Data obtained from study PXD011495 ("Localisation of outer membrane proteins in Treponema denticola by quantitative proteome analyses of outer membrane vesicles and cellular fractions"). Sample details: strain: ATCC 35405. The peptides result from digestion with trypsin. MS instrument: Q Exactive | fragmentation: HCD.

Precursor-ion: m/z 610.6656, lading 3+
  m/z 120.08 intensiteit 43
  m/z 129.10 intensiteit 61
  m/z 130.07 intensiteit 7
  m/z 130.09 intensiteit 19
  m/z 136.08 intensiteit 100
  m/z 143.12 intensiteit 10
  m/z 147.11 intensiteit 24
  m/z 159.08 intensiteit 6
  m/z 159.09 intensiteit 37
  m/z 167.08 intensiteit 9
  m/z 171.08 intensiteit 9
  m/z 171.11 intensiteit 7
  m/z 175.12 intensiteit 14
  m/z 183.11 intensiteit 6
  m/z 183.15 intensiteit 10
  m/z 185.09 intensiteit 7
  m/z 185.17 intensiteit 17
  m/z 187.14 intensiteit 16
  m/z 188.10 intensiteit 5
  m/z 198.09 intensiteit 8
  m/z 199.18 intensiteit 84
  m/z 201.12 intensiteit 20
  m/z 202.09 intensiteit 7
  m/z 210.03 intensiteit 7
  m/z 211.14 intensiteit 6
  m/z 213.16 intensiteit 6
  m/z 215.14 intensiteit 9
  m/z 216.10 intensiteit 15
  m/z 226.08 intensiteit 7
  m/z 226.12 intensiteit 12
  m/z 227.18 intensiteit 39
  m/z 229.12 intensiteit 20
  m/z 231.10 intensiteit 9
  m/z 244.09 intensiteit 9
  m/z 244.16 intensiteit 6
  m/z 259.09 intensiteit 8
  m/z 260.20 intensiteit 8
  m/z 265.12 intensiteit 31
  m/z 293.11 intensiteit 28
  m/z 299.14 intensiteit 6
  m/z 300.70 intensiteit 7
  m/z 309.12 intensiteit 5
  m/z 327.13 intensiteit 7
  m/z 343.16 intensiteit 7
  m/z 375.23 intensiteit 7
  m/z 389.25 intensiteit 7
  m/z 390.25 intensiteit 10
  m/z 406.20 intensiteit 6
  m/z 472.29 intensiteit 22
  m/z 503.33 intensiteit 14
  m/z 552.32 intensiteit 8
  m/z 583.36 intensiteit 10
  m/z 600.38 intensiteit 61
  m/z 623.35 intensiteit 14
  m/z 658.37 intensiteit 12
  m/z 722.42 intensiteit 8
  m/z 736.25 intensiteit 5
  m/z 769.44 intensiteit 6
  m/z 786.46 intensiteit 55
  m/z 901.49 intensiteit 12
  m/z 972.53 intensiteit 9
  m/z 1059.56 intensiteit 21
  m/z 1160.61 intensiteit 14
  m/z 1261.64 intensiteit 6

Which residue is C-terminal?
The residue is lysine (K).

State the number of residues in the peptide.
Peptide length = 16 residues.

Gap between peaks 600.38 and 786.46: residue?
The residue matching the gap of 186.08 is tryptophan (W), residue mass 186.08.

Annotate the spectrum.
a2 = 199.18; y5 = 600.38; y1-18 = 129.10; y6 = 786.46; b2 = 227.18; imm. W = 159.09; y1 = 147.11; y9 = 1059.56; y1-17 = 130.09; y10 = 1160.61; y4 = 503.33; y7 = 901.49; y3 = 390.25; y5-17 = 583.36; y8 = 972.53; internal-VEN = 343.16; y5^2 = 300.70; y6-17 = 769.44

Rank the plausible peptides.
ILVENTTSADWPLSRK (very high, 99%)

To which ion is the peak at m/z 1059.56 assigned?
The ion at m/z 1059.56 is y9, corresponding to the last 9 residues (SADWPLSRK), charge 1+.

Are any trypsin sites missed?
1: after R15.